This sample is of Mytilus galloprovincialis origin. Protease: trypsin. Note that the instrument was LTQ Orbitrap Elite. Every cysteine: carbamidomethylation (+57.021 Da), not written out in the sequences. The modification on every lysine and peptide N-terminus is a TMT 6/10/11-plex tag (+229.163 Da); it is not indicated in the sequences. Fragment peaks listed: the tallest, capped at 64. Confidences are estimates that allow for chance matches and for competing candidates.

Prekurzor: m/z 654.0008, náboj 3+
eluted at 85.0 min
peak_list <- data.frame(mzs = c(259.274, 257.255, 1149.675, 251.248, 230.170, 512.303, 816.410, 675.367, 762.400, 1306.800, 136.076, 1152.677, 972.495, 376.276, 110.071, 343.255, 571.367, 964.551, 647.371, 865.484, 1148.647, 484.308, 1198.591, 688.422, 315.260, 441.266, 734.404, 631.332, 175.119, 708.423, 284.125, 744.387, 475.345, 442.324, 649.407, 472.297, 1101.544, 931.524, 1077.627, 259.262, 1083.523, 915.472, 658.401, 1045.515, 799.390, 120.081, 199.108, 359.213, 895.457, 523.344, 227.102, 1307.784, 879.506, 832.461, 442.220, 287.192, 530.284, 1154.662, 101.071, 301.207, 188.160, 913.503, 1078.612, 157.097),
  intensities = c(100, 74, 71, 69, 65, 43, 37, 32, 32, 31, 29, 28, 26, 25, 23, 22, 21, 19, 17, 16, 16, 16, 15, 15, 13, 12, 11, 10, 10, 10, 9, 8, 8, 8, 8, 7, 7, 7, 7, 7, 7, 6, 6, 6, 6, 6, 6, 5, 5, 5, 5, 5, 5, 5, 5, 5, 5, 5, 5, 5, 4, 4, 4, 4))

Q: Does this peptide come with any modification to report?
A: No, there is none to report.

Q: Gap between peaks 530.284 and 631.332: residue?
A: They sit 101.048 apart, and that matches threonine (T) (residue mass 101.048).

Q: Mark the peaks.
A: 175.119 = y1+, 530.284 = y4+, 631.332 = y5+, 816.410 = y7+, 915.472 = y8+, 972.495 = y9+, 1101.544 = y10+, 1198.591 = y11+, 287.192 = b1+, 441.266 = b3+, 512.303 = b4+, 675.367 = b5+, 762.400 = b6+, 1045.515 = b9+, 442.220 = y3-NH3+, 799.390 = y7-NH3+, 744.387 = b6-H2O+, 484.308 = a4+, 647.371 = a5+, 734.404 = a6+, 284.125 = internal PEG, 101.071 = immonium Q, 110.071 = immonium H, 120.081 = immonium F, 136.076 = immonium Y, 230.170 = intact tag

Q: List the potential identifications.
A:
  GPGAYSPEGVGQTAHFR (secure)

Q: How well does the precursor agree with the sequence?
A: The error is +0.2 ppm, given a calculated m/z of 654.0007.

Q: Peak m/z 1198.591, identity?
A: mz=1198.591; ion=y11+; description=the last 11 residues (PEGVGQTAHFR), charge 1+

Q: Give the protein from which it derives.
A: Outer dense fiber protein 3 (MGAL_10B080979, A0A8B6DGA0), residues 98 to 114.